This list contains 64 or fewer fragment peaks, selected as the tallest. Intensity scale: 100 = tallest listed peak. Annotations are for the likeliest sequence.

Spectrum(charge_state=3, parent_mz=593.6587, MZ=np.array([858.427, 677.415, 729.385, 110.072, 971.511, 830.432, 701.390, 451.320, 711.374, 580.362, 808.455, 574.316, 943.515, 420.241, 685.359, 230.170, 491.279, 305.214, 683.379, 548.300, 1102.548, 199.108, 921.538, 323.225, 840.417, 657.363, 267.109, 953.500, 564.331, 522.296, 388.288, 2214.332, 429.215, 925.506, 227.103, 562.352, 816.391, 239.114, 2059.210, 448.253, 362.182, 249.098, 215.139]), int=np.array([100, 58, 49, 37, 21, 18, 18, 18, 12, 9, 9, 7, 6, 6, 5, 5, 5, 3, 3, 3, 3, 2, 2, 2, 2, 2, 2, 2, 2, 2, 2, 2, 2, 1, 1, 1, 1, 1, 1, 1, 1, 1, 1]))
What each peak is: 110.072 = imm H, 199.108 = PE-CO internal, 227.103 = PE internal, 239.114 = TH internal, 249.098 = HE-H2O internal, 267.109 = HE internal, 305.214 = whole tag, 420.241 = b1, 451.320 = y1, 491.279 = b2, 562.352 = y2-H2O, 564.331 = a3, 574.316 = b3-H2O, 580.362 = y2, 677.415 = y3, 701.390 = a4, 711.374 = b4-H2O, 729.385 = b4, 808.455 = y4, 830.432 = a5, 840.417 = b5-H2O, 858.427 = b5, 921.538 = y5, 943.515 = a6, 953.500 = b6-H2O, 971.511 = b6, 1102.548 = b7
Candidate: (+304.21)-DATHELMPEK(+304.21)
Reliability: 99%
Modifications: a TMTpro tag on the N-terminus and a TMTpro tag on K10; Calculated mass: 1777.9530 Da; Matched intensity: 92%; Backbone bonds with an ion: 8 of 9; Source protein: Titin (TTN, A0A9F5I8Y1); Neutral mass: 1777.954 Da; Order taken from the database: T3-H4

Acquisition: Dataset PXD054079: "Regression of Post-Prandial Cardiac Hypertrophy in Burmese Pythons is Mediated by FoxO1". This sample is of Python bivittatus origin. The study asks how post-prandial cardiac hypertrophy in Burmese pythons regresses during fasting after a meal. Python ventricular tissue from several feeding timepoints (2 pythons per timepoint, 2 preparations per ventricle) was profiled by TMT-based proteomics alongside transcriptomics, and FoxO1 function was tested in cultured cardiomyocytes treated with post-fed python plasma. Recorded for this sample: material: heart ventricle tissue; mixed: pooled feeding timepoints (TMT multiplex). The enzyme used for digestion was trypsin. Run on Q Exactive HF-X. These are deconvoluted peaks, so an ion of higher charge, the precursor included, can appear at its 1+ m/z.